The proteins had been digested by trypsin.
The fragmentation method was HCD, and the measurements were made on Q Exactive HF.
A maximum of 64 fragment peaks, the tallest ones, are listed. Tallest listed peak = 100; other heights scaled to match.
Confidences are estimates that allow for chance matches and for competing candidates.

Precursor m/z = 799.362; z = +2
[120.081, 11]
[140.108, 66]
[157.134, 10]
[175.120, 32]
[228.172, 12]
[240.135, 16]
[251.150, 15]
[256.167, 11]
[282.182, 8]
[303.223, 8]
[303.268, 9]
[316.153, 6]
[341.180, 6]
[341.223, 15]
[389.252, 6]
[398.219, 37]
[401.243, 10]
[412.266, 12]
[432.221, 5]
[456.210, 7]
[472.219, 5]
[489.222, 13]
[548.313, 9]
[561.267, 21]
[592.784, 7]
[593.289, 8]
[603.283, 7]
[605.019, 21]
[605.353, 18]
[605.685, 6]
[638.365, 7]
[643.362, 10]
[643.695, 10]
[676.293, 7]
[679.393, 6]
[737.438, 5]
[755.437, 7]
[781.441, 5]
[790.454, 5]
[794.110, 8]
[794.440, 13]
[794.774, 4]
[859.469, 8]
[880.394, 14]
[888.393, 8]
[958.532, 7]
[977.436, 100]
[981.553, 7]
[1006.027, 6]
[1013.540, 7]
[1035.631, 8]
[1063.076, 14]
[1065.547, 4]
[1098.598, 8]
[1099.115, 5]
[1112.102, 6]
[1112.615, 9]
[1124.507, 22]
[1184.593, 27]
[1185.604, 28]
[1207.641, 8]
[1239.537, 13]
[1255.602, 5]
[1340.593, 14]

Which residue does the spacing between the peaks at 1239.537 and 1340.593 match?
The gap is 101.056, which matches threonine (T), residue mass 101.048.

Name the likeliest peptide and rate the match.
GTVTDFPGFDERADA, probability 0.99

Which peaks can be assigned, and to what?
{"432.221": "y4", "561.267": "y5", "676.293": "y6", "880.394": "y8", "977.436": "y9", "489.222": "y9++", "1124.507": "y10", "1239.537": "y11", "1340.593": "y12", "240.135": "b3-H2O", "341.180": "b4-H2O", "456.210": "b5-H2O", "603.283": "b6-H2O", "316.153": "VTD internal", "472.219": "DERA internal", "120.081": "Imm-F"}

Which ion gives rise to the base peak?
m/z 977.436 is assigned as y9, that is, the last 9 residues (PGFDERADA), charge 1+.

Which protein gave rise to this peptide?
Annexin A5 (ANXA5, P08758), residues 7 to 21.

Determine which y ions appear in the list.
y4, y5, y6, y8, y9, y10, y11 and y12.

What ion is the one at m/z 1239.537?
Assignment for m/z 1239.537: y11, i.e. the last 11 residues (DFPGFDERADA), charge 1+.